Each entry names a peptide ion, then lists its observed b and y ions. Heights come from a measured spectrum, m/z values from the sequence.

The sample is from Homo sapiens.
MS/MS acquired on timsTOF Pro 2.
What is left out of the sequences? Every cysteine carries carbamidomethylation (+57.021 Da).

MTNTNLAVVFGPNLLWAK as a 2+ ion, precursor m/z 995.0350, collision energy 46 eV
[675.313, 1.000] b_6
[562.229, 0.721] b_5
[1144.651, 0.598] y_10
[1045.583, 0.490] y_9
[1314.757, 0.480] y_12
[448.186, 0.478] b_4
[1243.720, 0.453] y_11
[404.229, 0.438] y_3
[746.350, 0.406] b_7
[841.493, 0.351] y_7
[898.515, 0.351] y_8
[233.095, 0.270] b_2
[1091.555, 0.255] b_10
[630.397, 0.249] y_5
[347.138, 0.240] b_3
[1427.841, 0.225] y_13
[517.313, 0.162] y_4
[1148.577, 0.153] b_11
[845.419, 0.135] b_8
[944.487, 0.129] b_9
[1642.932, 0.069] y_15
[1245.630, 0.030] b_12
[1541.884, 0.030] y_14

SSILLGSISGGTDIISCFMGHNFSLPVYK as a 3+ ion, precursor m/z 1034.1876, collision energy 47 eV
[288.155, 1.000] b_3
[1294.120, 0.811] y_24(2+)
[401.239, 0.795] b_4
[506.297, 0.712] y_4
[1093.524, 0.682] y_19(2+)
[658.377, 0.674] b_7
[858.493, 0.667] b_9
[571.345, 0.636] b_6
[1198.075, 0.606] b_23(2+)
[310.176, 0.599] y_2
[843.892, 0.591] y_14(2+)
[1073.584, 0.583] b_12
[1265.609, 0.568] y_23(2+)
[771.461, 0.545] b_8
[853.482, 0.538] y_7
[427.245, 0.500] y_7(2+)
[1122.035, 0.447] y_20(2+)
[1222.093, 0.447] y_22(2+)
[800.376, 0.432] y_13(2+)
[1350.662, 0.424] y_25(2+)
[514.324, 0.394] b_5
[1161.605, 0.379] y_10
[915.515, 0.371] b_10
[1165.551, 0.371] y_21(2+)
[619.381, 0.356] y_5
[1292.646, 0.333] y_11
[1414.779, 0.311] b_15

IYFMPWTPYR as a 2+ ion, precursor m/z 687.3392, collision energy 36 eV
[819.415, 1.000] y_6
[950.455, 0.486] y_7
[722.362, 0.403] y_5
[1097.524, 0.403] y_8
[555.264, 0.329] b_4
[939.443, 0.287] b_7
[277.155, 0.278] b_2
[424.223, 0.273] b_3
[652.316, 0.236] b_5
[536.283, 0.167] y_4
[435.235, 0.157] y_3
[1260.587, 0.042] y_9

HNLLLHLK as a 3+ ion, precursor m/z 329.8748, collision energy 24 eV
[365.193, 1.000] b_3
[397.256, 0.653] y_3
[591.361, 0.629] b_5
[260.197, 0.583] y_2
[252.109, 0.547] b_2
[728.420, 0.523] b_6
[478.277, 0.441] b_4
[510.340, 0.424] y_4
[623.424, 0.306] y_5

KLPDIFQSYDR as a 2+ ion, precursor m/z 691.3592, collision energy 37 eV
[242.186, 1.000] b_2
[928.452, 0.357] y_7
[668.300, 0.352] y_5
[815.368, 0.335] y_6
[540.241, 0.330] y_4
[1140.532, 0.313] y_9
[1253.616, 0.307] y_10
[842.477, 0.279] b_7
[290.146, 0.274] y_2
[1043.479, 0.212] y_8

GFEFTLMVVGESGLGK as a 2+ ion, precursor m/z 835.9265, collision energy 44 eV
[845.473, 1.000] y_9
[647.336, 0.899] y_7
[746.404, 0.841] y_8
[976.513, 0.591] y_10
[1089.597, 0.568] y_11
[1024.517, 0.317] b_9
[1081.539, 0.317] b_10
[1190.645, 0.317] y_12
[695.340, 0.311] b_6
[317.218, 0.274] y_3
[1337.713, 0.239] y_13
[334.140, 0.233] b_3
[205.097, 0.228] b_2
[582.256, 0.228] b_5
[590.314, 0.225] y_6
[374.240, 0.219] y_4
[925.449, 0.219] b_8
[1466.756, 0.196] y_14
[461.272, 0.187] y_5
[481.208, 0.184] b_4
[826.380, 0.095] b_7
[1210.581, 0.069] b_11